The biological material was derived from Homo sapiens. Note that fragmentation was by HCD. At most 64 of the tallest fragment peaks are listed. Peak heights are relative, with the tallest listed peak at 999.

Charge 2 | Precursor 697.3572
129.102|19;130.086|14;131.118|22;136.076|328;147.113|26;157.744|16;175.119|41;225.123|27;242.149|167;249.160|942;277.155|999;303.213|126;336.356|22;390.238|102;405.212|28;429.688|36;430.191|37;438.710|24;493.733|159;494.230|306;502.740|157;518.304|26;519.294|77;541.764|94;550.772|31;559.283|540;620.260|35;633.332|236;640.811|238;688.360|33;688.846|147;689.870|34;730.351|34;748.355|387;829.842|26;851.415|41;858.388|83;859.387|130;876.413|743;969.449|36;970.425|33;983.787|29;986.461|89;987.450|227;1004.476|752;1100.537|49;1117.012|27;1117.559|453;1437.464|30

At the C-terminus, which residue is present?
Lysine, i.e. K.

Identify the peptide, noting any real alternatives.
LYIQQDNSERK - 0.99

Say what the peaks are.
147.113 y1; 303.213 y2; 519.294 y4; 633.332 y5; 748.355 y6; 876.413 y7; 438.710 y7++; 1004.476 y8; 502.740 y8++; 1117.559 y9; 559.283 y9++; 640.811 y10++; 277.155 b2; 390.238 b3; 518.304 b4; 129.102 y1-H2O; 130.086 y1-NH3; 730.351 y6-H2O; 859.387 y7-NH3; 430.191 y7-NH3++; 986.461 y8-H2O; 987.450 y8-NH3; 493.733 y8-H2O++; 494.230 y8-NH3++; 1100.537 y9-NH3; 550.772 y9-NH3++; 858.388 b7-NH3; 249.160 a2; 688.360 prec-H2O++; 688.846 prec-NH3++; 242.149 int. IQ; 405.212 int. YIQ; 136.076 imm Y